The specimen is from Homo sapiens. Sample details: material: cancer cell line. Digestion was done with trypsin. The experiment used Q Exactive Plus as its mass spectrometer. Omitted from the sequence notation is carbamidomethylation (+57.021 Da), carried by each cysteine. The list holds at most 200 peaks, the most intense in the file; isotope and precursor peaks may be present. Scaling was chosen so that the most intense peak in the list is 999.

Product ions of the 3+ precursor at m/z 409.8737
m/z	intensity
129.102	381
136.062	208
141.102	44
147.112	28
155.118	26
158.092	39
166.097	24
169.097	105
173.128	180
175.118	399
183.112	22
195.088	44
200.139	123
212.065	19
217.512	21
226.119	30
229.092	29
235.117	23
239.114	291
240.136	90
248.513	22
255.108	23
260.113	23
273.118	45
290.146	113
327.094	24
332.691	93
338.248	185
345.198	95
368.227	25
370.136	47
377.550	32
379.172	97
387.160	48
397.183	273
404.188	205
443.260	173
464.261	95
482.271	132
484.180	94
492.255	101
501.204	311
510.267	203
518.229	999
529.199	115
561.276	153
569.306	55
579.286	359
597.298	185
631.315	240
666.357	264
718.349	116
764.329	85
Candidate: HTTGLSLNNDR
Match confidence: near certain
PTMs: none
Elemental formula: C49H82N18O19
Backbone bonds with an ion: 8 of 10
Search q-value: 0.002
Protein match: Microsomal triglyceride transfer protein large subunit (MTTP, P55157)
Protein positions: 22-32
Neutral mass: 1226.599 Da
Cleavage: one end was not made by the enzyme
Order not shown by the fragments: H1-T2, T3-G4
Fragment assignments:
518.229  y4
175.118  y1
579.286  b6-H2O
501.204  y4-NH3
239.114  b2
397.183  b4
631.315  y5
404.188  y3
510.267  b5
597.298  b6
482.271  a5
718.349  y6
290.146  y2
492.255  b5-H2O
379.172  b4-H2O
569.306  a6
387.160  y3-NH3
273.118  y2-NH3
158.092  y1-NH3
229.092  int. NN